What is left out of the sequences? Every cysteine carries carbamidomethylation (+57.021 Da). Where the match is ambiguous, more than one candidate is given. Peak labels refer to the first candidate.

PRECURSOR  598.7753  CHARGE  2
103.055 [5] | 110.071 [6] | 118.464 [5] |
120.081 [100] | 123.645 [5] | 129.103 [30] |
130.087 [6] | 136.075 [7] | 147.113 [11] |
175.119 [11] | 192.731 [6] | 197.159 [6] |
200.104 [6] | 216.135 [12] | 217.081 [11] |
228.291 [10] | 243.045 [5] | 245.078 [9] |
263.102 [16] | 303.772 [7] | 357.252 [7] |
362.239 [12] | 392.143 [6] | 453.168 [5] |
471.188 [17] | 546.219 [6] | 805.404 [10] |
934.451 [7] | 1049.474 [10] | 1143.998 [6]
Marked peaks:
120.081 → immonium F
129.103 → y1-H2O
130.087 → y1-NH3
147.113 → y1
200.104 → int. AQ
216.135 → int. SK
217.081 → int. ES
245.078 → int. N(deam)E
263.102 → b2
362.239 → y3
392.143 → b3
805.404 → y7
934.451 → y8
1049.474 → y9
Candidate: FN(deam)EAQDESKK (99%)
Mods: deamidation on N2
Elemental formula: C50H77N13O21
Protein match: ATP synthase subunit alpha, mitochondrial (blw, P35381)
Position in protein: 231-240
Species: Drosophila melanogaster
Order not shown by the fragments: A4-E7, S8-K9

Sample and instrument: Source organism: Drosophila melanogaster. The sample: extract: affinity pull-down. Digestion protease: trypsin. The measurements used Q Exactive as the mass spectrometer and HCD for fragmentation.